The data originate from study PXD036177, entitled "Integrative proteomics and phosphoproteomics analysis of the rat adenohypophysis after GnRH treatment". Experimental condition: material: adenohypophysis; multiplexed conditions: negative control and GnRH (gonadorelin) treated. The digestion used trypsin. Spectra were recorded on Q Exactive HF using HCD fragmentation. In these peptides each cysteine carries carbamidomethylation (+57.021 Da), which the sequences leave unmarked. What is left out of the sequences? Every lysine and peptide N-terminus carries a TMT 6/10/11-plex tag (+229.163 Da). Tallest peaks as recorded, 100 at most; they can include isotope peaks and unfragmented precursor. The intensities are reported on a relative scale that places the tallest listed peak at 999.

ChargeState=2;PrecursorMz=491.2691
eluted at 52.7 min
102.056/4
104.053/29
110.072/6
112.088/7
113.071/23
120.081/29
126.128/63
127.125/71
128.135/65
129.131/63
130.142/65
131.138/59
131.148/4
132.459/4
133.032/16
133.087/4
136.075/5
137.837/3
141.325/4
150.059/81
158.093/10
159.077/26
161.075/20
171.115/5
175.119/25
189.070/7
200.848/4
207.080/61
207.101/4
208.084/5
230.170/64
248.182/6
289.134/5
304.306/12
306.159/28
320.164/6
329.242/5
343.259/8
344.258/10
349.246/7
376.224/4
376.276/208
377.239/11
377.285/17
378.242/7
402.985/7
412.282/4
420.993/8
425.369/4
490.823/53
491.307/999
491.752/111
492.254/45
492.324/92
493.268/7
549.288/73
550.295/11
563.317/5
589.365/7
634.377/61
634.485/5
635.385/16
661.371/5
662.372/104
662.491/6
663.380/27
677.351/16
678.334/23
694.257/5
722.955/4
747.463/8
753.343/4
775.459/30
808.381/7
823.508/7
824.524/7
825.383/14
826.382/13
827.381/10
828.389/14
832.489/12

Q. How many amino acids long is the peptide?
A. Number of residues: 7.

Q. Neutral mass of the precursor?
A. Taking the proton mass 1.00728 off the m/z and then multiplying by 2 gives 980.524 Da.

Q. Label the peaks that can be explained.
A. y1 150.059, y2 207.080, y3 320.164, b1 377.239, b3 549.288, b4 662.372, b5 775.459, y2-H2O 189.070, a1 349.246, a4 634.377, a5 747.463, immonium M 104.053, immonium F 120.081, whole tag 230.170, tag reporter 126.128, tag reporter 127.125, tag reporter 128.135, tag reporter 129.131, tag reporter 130.142, tag reporter 131.138, tag reporter 131.148, y2+i 208.084, b3+i 550.295, a4+i 635.385, b4+i 663.380

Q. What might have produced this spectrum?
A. FDGILGM - 0.95

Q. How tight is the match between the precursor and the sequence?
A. By calculation the m/z is 491.2675, which means an error of +3.3 ppm.

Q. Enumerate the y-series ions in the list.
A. y1, y2 and y3.

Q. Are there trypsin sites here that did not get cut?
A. It has none.